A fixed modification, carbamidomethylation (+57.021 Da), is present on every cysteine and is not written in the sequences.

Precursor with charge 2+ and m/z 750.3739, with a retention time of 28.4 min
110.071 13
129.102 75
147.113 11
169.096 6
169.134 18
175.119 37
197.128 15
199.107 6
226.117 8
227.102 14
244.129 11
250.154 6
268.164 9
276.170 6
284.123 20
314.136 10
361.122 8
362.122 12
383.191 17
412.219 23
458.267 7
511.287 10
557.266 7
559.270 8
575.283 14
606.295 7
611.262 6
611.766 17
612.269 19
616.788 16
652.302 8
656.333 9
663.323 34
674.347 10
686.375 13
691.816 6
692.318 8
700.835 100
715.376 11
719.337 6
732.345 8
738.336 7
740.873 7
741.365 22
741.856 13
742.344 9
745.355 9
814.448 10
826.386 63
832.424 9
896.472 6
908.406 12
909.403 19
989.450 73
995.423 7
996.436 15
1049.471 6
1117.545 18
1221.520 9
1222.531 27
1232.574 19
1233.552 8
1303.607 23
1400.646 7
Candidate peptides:
#1 VPADKYYGAQTMR (strong)
Mods: none | Elemental formula: C66H102N18O20S | Mass error: +6.3 ppm | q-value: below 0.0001 | Observed mass: 1498.733 Da
Interpreted peaks:
110.071 13 ?
129.102 75 ?
147.113 11 ?
169.096 6 int(PA)
169.134 18 a2
175.119 37 y1
197.128 15 b2
199.107 6 ?
226.117 8 ?
227.102 14 ?
244.129 11 int(DK)
250.154 6 b3-H2O
268.164 9 b3
276.170 6 ?
284.123 20 int(PAD)
314.136 10 ?
361.122 8 ?
362.122 12 ?
383.191 17 b4
412.219 23 int(PADK)
458.267 7 ?
511.287 10 b5
557.266 7 ?
559.270 8 y9(2+)
575.283 14 int(PADKY)
606.295 7 y5
611.262 6 ?
611.766 17 ?
612.269 19 ?
616.788 16 y10(2+)
652.302 8 y11(2+)
656.333 9 b6-H2O
663.323 34 y6
674.347 10 b6
686.375 13 ?
691.816 6 ?
692.318 8 y12-NH3(2+)
700.835 100 y12(2+)
715.376 11 ?
719.337 6 ?
732.345 8 ?
738.336 7 ?
740.873 7 ?
741.365 22 precursor-H2O(2+)
741.856 13 precursor-NH3(2+)
742.344 9 ?
745.355 9 ?
814.448 10 ?
826.386 63 y7
832.424 9 ?
896.472 6 ?
908.406 12 ?
909.403 19 ?
989.450 73 y8
995.423 7 ?
996.436 15 ?
1049.471 6 ?
1117.545 18 y9
1221.520 9 ?
1222.531 27 ?
1232.574 19 y10
1233.552 8 ?
1303.607 23 y11
1400.646 7 y12

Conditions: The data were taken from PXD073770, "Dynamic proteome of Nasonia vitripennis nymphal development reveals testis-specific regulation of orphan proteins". The biological material was derived from Nasonia vitripennis. Protein digestion was performed with trypsin. The experiment used Q Exactive HF as its mass spectrometer.